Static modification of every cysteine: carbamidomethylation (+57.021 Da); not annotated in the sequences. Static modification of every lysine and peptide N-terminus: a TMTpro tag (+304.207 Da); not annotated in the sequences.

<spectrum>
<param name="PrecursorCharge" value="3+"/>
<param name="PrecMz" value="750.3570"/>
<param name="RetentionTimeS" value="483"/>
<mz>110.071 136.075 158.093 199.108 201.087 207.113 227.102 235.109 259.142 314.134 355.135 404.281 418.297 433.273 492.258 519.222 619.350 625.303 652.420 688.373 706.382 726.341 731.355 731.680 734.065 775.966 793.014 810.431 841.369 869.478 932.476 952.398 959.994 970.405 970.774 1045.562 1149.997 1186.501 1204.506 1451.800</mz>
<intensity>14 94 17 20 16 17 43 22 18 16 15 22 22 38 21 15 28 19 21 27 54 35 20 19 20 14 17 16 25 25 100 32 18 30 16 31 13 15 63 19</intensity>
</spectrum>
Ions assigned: {"726.341": "y6", "841.369": "y7", "970.405": "y8", "1204.506": "y10", "433.273": "b1", "619.350": "b2", "706.382": "b3", "932.476": "b5", "1045.562": "b6", "158.093": "y1-NH3", "259.142": "y2-NH3", "952.398": "y8-H2O", "1186.501": "y10-H2O", "688.373": "b3-H2O", "199.108": "int. PE-CO", "201.087": "int. AE", "207.113": "int. YA-CO", "227.102": "int. PE", "235.109": "int. YA", "314.134": "int. SPE", "136.075": "imm(Y)"}
Match: QWSPEIYAEDTGEYTR
Certainty: 99%
PTMs: only the fixed ones; Chemical formula: C94[13C]7H146N22[15N]2O34; Intensity explained: 68%; Cleavages seen: 8 of 15; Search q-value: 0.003; Source protein: Oxidation resistance protein 1 (OXR1, Q8N573); Taxon: Homo sapiens; Neutral mass: 2248.049 Da; Order taken from the database: P4-E5, Y7-A8, T11-R16

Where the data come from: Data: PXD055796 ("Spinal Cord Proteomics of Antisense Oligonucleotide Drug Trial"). The sample was taken from Homo sapiens. Protease: trypsin. For these measurements the instrument was Orbitrap Astral and fragmentation was done by HCD.